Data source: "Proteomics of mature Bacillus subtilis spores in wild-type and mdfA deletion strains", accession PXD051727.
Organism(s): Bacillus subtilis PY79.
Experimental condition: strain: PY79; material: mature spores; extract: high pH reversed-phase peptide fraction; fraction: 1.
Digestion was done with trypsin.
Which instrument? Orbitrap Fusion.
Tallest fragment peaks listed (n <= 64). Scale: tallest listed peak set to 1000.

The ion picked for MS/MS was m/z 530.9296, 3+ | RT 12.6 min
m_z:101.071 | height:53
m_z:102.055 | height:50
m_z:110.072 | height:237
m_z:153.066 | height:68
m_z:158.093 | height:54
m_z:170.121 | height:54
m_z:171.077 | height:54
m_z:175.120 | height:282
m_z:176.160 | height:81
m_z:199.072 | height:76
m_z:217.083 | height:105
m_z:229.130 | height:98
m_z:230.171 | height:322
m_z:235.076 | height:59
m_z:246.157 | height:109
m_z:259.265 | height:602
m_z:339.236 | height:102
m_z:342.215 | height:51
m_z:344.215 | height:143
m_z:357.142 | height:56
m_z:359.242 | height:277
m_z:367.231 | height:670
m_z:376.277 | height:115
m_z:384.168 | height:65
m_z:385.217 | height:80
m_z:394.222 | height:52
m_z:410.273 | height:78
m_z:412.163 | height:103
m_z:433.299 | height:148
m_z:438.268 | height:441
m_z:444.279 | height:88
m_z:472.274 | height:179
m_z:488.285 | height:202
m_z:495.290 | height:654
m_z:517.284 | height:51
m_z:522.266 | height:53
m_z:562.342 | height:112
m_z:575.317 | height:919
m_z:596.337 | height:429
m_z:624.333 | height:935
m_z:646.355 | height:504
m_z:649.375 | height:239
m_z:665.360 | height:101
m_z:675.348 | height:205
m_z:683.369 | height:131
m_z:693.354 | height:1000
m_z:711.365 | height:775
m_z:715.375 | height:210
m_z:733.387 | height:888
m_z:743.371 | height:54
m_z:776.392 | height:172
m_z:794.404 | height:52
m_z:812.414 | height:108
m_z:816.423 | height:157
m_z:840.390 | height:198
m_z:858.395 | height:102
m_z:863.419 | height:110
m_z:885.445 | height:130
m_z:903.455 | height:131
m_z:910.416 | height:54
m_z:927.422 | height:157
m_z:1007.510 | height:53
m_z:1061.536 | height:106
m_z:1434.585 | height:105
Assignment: [TMT6plex]-HAGESM[Oxidation]SASEIAR 0.99
Modified residues: a TMT 6/10/11-plex tag on the N-terminus and oxidation on M6; Molecular formula: C61[13C]4H108N19[15N]O24S; Theoretical neutral mass: 1589.7671 Da; Precursor error: -0.1 ppm; Bond coverage: 12 of 12; Taxon: Bacillus subtilis; Residues the ladder does not order: none
Marked peaks: imm(E) = 102.055, imm(H) = 110.072, y1-NH3 = 158.093, y1 = 175.120, int(ES-H2O) = 199.072, int(ES) = 217.083, y2-NH3 = 229.130, whole tag = 230.171, int(SM[Oxidation]) = 235.076, y2 = 246.157, a1 = 339.236, y3-NH3 = 342.215, y3 = 359.242, b1 = 367.231, a2 = 410.273, b2 = 438.268, y4 = 488.285, b3 = 495.290, y5 = 575.317, a4 = 596.337, b4 = 624.333, y6 = 646.355, a5 = 683.369, b5-H2O = 693.354, b5 = 711.365, y7-H2O = 715.375, y7 = 733.387, b6-CH4SO = 794.404, y8-CH4SO = 816.423, b6-H2O = 840.390, b6 = 858.395, y9-CH4SO = 903.455, b7-H2O = 927.422